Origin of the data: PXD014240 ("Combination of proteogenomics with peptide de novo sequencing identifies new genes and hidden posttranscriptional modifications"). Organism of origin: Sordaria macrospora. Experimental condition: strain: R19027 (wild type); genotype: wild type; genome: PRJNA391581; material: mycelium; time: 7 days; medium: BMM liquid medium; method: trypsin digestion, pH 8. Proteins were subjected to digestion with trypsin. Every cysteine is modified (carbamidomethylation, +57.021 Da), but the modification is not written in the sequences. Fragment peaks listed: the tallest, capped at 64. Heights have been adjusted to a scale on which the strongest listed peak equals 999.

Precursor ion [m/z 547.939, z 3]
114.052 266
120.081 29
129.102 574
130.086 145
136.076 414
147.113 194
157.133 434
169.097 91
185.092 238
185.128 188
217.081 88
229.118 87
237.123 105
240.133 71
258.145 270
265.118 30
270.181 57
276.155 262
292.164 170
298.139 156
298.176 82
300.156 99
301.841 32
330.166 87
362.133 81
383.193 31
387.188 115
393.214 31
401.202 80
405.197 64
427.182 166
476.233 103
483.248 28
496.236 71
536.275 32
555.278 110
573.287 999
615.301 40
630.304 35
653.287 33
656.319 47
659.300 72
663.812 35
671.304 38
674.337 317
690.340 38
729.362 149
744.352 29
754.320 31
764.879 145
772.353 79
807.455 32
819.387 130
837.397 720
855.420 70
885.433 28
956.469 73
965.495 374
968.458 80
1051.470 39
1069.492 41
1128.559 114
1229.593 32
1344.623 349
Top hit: [Acetyl]-AALDTYKYTPAEEK, probability 0.99
Molecular formula: C74H112N16O26
Bonds covered: 13 of 13
Measured neutral mass: 1640.795 Da
Annotation:
y1	147.113
y2	276.155
y3	405.197
y4	476.233
y5	573.287
y6	674.337
y7	837.397
y8	965.495
y8^2	483.248
y9	1128.559
y10	1229.593
y10^2	615.301
y11	1344.623
y12^2	729.362
y13^2	764.879
b2	185.092
b3	298.176
b8	968.458
y1-18	129.102
y1-17	130.086
y2-18	258.145
y3-18	387.188
y5-18	555.278
y6-18	656.319
y7-18	819.387
y11-18^2	663.812
b5-18	496.236
b6-18	659.300
a3	270.181
int(AL-28)	157.133
int(PA)	169.097
int(AL)	185.128
int(DT)	217.081
int(LD)	229.118
int(TY-28)	237.123
int(TY)	265.118
int(YK)	292.164
int(PAE)	298.139
int(ALD)	300.156
int(LDT)	330.166
int(TYK)	393.214
int(ALDT)	401.202
int(PAEE)	427.182
immonium Y	136.076